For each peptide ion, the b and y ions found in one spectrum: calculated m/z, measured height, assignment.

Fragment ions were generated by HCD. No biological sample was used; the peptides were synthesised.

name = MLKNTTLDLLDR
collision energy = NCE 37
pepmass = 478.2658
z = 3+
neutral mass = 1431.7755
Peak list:
x=175.119 y=75 (y1) / x=245.132 y=6 (b2) / x=290.146 y=23 (y2) / x=403.230 y=59 (y3) / x=487.270 y=8 (b4) / x=516.314 y=90 (y4) / x=588.317 y=6 (b5) / x=594.833 y=2 (y10 2+) / x=631.341 y=100 (y5) / x=689.365 y=6 (b6) /
x=744.425 y=36 (y6) / x=845.473 y=7 (y7) / x=917.476 y=2 (b8) / x=946.520 y=6 (y8) / x=1060.563 y=11 (y9)
END

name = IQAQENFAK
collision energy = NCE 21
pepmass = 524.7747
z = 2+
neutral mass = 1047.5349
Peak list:
x=147.113 y=3 (y1) / x=218.150 y=3 (y2) / x=242.150 y=64 (b2) / x=313.187 y=9 (b3) / x=365.218 y=2 (y3) / x=441.246 y=2 (b4) / x=468.233 y=20 (y8 2+) / x=479.261 y=3 (y4) / x=570.288 y=1 (b5) / x=608.304 y=7 (y5) /
x=736.362 y=12 (y6) / x=807.400 y=100 (y7) / x=935.458 y=7 (y8)
END

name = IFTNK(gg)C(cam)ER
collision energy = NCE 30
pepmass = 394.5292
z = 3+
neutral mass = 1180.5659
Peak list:
x=175.119 y=32 (y1) / x=261.160 y=18 (b2) / x=304.162 y=25 (y2) / x=353.669 y=16 (y4 2+) / x=410.690 y=18 (y5 2+) / x=461.214 y=26 (y6 2+) / x=464.192 y=100 (y3) / x=534.748 y=14 (y7 2+) / x=706.330 y=60 (y4) / x=820.373 y=57 (y5) /
x=921.421 y=22 (y6)
END

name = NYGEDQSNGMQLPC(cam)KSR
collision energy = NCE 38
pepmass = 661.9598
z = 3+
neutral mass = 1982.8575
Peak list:
x=175.119 y=16 (y1) / x=262.151 y=12 (y2) / x=278.114 y=17 (b2) / x=324.168 y=7 (y5 2+) / x=335.135 y=2 (b3) / x=390.246 y=8 (y3) / x=538.771 y=3 (y9 2+) / x=550.277 y=4 (y4) / x=647.329 y=100 (y5) / x=760.413 y=23 (y6) /
x=853.883 y=3 (y15 2+) / x=888.472 y=25 (y7) / x=1019.513 y=3 (y8) / x=1076.534 y=16 (y9) / x=1190.577 y=8 (y10) / x=1277.609 y=11 (y11)
END